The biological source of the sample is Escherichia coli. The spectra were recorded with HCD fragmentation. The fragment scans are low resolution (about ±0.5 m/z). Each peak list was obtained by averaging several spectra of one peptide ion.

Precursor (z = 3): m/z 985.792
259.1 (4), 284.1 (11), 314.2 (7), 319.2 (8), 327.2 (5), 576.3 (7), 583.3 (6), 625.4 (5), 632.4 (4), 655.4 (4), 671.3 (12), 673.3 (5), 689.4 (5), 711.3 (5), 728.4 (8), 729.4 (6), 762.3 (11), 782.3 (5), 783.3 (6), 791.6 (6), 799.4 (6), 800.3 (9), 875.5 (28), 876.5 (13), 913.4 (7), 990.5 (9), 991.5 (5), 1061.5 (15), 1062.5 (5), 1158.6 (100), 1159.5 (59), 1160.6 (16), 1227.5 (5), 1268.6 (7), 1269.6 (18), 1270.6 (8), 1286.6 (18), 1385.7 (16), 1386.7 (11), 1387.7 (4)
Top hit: E(pyro)EMNNAGAIEVSM(ox)PVVQPADLWQESGR
Assignment confidence: 99%
Alternatives: -
Mods: cyclisation to pyroglutamate on E1 and oxidation on M13
Molecular formula: C125H195N35O44S2
Monoisotopic mass: 2954.3539 Da
Bonds covered: 14 of 26
Taxon: Escherichia coli
Stretches of unproven order: E1-A6, I9-S12, P14-V15, Q23-E24, S25-R27
Peak labels: 319.2: y3, 576.3: y5, 762.3: y6, 875.5: y7, 990.5: y8, 1061.5: y9, 1158.6: y10, 1286.6: y11, 1385.7: y12, 791.6: y14^2, 671.3: b6, 728.4: b7, 799.4: b8, 1227.5: b12, 1268.6: y11-H2O, 1269.6: y11-NH3, 583.3: b5-NH3, 711.3: b7-NH3, 782.3: b8-NH3, 876.5: y7 13C, 991.5: y8 13C, 1062.5: y9 13C, 1159.5: y10 13C, 1270.6: y11-NH3 13C, 1386.7: y12 13C